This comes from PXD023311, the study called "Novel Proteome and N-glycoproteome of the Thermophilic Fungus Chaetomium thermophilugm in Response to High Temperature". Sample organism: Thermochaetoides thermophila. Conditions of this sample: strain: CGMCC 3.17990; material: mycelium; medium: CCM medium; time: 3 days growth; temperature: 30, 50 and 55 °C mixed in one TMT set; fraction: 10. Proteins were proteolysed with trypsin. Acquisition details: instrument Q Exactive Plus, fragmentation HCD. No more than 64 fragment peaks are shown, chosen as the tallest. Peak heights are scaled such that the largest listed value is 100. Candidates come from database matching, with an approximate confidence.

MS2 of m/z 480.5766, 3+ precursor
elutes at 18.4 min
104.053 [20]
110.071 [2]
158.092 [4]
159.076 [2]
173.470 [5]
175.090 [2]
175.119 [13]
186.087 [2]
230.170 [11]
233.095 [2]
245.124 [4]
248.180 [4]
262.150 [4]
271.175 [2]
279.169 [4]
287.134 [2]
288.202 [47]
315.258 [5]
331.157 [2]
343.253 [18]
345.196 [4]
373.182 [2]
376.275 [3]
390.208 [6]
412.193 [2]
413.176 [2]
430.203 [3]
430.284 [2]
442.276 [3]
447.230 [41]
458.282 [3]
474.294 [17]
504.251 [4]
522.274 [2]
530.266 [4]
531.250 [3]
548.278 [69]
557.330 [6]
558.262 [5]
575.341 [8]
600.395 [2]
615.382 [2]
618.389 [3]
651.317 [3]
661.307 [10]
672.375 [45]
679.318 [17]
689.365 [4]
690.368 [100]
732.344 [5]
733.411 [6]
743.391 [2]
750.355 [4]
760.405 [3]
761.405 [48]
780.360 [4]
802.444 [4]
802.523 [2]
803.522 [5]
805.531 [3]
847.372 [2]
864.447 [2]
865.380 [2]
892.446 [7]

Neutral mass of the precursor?
1438.708 Da, obtained as 3 × (m/z − 1.00728).

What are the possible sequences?
[TMT6plex]-IMTDAMTGQSR, probability 0.99

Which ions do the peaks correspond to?
b4 690.368, y5 548.278, b5 761.405, y4 447.230, imm. M 104.053, b1 343.253, b2 474.294, y6 679.318, y1 175.119, tag ion 230.170, y6-H2O 661.307, b3 575.341, b6 892.446, y3 390.208, a5 733.411, b3-H2O 557.330, a1 315.258, y7-H2O 732.344, y1-NH3 158.092, y5-H2O 530.266, y2 262.150, y2-NH3 245.124, y7 750.355, y4-NH3 430.203, y5-NH3 531.250, y6-H2O^2+ 331.157, y3-NH3 373.182, TG internal 159.076, MT internal 233.095, a6 864.447, y8-H2O 847.372, b5-H2O 743.391, TGQ internal 287.134, y8 865.380, GQ internal 186.087

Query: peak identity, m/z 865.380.
m/z 865.380 is y8: the last 8 residues (DAMTGQSR), charge 1+.